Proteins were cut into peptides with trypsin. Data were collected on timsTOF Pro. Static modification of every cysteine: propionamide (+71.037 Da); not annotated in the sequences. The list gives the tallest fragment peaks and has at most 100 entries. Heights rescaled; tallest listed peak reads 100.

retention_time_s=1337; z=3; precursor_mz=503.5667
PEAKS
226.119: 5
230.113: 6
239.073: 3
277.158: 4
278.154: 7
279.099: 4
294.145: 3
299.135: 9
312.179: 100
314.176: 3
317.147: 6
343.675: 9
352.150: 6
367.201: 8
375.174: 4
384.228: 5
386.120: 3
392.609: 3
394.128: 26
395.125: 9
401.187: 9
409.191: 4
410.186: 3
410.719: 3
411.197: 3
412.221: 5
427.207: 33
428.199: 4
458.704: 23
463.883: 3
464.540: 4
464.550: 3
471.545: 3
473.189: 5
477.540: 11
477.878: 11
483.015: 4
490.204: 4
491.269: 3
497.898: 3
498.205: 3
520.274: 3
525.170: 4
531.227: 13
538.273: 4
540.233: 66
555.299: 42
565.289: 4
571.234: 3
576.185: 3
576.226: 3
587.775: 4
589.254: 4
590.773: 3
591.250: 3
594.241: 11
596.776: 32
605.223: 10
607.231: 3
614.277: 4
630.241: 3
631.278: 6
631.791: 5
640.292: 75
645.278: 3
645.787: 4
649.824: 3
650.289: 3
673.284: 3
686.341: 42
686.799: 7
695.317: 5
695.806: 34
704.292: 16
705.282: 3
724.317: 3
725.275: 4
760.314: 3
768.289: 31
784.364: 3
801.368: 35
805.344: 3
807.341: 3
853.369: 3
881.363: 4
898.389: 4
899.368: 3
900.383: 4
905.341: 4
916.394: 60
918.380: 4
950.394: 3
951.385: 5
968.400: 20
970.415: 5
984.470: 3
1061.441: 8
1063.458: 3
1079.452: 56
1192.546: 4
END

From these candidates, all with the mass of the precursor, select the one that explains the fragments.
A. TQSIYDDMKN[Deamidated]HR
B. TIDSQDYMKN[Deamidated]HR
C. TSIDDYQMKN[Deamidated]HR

TQSIYDDMKN[Deamidated]HR, listed as A.

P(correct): 0.99
Assigned peaks: b2 (230.113), internal IY (277.158), y4++ (278.154), internal YD (279.099), b3-H2O (299.135), y2 (312.179), b3 (317.147), y5++ (343.675), internal DMK (375.174), internal YDD (394.128), y6++ (401.187), b4-H2O (412.221), y3 (427.207), y7++ (458.704), internal YDDM (525.170), y8-H2O++ (531.227), y4-NH3 (538.273), y8++ (540.233), y4 (555.299), y9-H2O++ (587.775), y9++ (596.776), y10-H2O++ (631.278), y10++ (640.292), y5 (686.341), y11-H2O++ (695.317), y11-NH3++ (695.806), y6 (801.368), b7-H2O (805.344), y7-H2O (898.389), y7-NH3 (899.368), y7 (916.394), y8-H2O (1061.441), y8 (1079.452), y9 (1192.546)